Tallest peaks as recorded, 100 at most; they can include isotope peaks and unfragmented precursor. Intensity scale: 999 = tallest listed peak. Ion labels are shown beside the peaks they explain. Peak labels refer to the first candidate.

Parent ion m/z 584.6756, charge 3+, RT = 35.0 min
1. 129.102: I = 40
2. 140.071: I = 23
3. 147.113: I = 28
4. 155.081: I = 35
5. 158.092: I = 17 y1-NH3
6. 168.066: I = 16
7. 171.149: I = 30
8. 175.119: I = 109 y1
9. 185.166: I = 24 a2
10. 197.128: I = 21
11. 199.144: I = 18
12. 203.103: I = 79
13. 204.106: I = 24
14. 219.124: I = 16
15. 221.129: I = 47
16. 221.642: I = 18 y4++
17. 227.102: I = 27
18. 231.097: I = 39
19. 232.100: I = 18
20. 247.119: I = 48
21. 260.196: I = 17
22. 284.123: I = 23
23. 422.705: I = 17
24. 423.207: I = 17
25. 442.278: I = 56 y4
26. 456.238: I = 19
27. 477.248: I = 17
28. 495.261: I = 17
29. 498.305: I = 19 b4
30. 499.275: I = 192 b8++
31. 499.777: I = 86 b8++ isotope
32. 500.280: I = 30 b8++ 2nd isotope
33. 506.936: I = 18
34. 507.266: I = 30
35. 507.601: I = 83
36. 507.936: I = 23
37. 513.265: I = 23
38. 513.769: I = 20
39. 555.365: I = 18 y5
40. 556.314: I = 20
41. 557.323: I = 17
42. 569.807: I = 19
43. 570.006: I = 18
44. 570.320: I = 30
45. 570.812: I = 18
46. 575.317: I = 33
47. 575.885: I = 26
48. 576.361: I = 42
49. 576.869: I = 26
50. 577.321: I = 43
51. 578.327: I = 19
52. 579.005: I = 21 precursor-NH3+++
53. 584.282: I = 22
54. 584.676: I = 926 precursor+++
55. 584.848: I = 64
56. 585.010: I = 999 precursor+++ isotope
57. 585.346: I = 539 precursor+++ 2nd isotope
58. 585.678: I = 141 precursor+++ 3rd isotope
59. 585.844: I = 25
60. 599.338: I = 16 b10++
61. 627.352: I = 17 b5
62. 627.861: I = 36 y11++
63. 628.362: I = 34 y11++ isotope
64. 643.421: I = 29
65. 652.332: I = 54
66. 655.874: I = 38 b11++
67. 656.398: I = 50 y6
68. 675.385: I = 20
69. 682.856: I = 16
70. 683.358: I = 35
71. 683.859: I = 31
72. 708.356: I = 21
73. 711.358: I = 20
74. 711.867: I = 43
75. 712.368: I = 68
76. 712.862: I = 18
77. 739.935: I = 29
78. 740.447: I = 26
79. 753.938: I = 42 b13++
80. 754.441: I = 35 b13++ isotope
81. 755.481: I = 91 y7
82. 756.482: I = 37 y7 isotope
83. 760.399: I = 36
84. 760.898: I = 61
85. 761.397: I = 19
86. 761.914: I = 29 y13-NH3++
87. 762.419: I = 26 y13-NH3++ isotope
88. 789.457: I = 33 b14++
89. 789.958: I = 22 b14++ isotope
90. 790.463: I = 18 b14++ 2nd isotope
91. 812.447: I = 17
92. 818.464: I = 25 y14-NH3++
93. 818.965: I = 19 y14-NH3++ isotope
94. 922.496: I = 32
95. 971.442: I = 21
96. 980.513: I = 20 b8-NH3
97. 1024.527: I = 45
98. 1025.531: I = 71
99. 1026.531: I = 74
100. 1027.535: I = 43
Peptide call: VLREERVDVTLPVAR
Confidence: confident
Modifications: none | Chemical formula: C76H134N24O23 | Theoretical neutral mass: 1751.0054 Da | Mass error: -0.2 ppm | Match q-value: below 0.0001 | Protein: Phenylalanine--tRNA ligase alpha subunit (pheS, Q0RFA3) | Species: Frankia alni | Precursor neutral mass: 1751.005 Da | Residues whose order the peaks leave open: V1-E4, R6-D8, P12-V13

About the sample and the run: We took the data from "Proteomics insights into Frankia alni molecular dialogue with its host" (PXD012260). The sample material stems from Frankia alni ACN14a. Recorded for this sample: strain: ACN14a. The proteins were cleaved with trypsin. What were the spectra measured on? Q Exactive.